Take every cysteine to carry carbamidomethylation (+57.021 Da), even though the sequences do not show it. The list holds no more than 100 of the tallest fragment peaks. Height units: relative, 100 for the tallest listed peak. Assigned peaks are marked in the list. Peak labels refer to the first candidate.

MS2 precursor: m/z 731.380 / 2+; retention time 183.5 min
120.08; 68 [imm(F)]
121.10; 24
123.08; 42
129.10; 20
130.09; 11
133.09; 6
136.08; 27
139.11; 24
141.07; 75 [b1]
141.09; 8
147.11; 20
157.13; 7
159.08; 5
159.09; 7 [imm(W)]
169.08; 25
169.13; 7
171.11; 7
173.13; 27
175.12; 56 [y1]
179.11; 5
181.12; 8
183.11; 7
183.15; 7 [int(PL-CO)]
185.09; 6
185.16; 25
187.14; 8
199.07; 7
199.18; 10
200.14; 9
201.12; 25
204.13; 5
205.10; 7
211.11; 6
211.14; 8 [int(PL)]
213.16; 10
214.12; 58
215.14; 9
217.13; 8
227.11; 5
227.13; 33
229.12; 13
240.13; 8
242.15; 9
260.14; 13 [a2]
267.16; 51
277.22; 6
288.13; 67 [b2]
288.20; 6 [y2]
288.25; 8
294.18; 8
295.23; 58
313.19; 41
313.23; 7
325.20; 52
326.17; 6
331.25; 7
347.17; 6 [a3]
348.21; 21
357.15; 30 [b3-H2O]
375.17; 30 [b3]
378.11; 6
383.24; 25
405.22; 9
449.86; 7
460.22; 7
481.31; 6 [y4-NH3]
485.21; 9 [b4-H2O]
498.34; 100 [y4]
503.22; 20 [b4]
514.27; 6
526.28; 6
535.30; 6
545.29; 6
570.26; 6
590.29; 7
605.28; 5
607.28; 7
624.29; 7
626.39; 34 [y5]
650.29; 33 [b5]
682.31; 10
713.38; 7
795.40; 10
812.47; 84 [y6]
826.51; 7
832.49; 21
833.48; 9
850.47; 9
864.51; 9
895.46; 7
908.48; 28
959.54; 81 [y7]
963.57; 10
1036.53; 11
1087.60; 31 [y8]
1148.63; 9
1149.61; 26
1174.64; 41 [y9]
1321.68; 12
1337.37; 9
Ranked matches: {"(+43.01)-PFSQFWQPLLR": 0.99}
Formula: C71H100N18O16
Theoretical neutral mass: 1460.7565 Da
Organism: Homo sapiens
Measured neutral mass: 1460.745 Da

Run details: Sample source (organism): Homo sapiens. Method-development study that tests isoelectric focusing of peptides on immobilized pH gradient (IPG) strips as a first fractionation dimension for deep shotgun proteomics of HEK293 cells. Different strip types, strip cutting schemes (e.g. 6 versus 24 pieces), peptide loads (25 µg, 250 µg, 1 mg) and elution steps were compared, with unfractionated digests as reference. Sample conditions: run type: fraction series; strain: HEK293; material: cells; dose: 1 mg peptide; fraction: 03. The enzyme used for digestion was trypsin. Precursors were fragmented using HCD.